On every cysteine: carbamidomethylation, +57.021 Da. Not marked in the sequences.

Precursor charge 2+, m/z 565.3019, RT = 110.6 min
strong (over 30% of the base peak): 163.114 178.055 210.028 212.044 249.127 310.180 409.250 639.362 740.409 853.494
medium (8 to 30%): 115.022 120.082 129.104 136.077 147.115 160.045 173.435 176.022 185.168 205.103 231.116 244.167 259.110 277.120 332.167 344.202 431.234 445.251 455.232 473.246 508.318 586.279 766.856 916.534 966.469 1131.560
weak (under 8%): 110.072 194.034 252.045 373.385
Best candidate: EFITMVVYK
Chance of being right: 99%
Molecular formula: C54H84N10O14S
Calculated mass: 1128.5889 Da
Share of listed intensity explained: 53%
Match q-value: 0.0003
Protein match: Calpain-7 (CAPN7, Q9Y6W3)
Protein positions: 604-612
Organism: Homo sapiens
Measured neutral mass: 1128.589 Da
Peak labels:
  120.082 imm. F
  129.104 y_1-H2O
  136.077 imm. Y
  147.115 y_1
  249.127 a_2
  259.110 b_2-H2O
  277.120 b_2
  310.180 y_2
  332.167 internal TMV
  409.250 y_3
  431.234 internal TMVV
  445.251 internal ITMV
  473.246 b_4-H2O
  508.318 y_4
  639.362 y_5
  740.409 y_6
  853.494 y_7

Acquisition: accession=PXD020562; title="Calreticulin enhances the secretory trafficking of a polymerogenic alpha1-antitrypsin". Sampled organism(s): Homo sapiens. Experimental condition: strain: Huh7.5; material: hepatoma cells; treatment: transfected with eYFP-ATZ; extract: GFP-Trap pull-down of eYFP-ATZ. Protease for the digest: trypsin. Precursor fragmentation: HCD.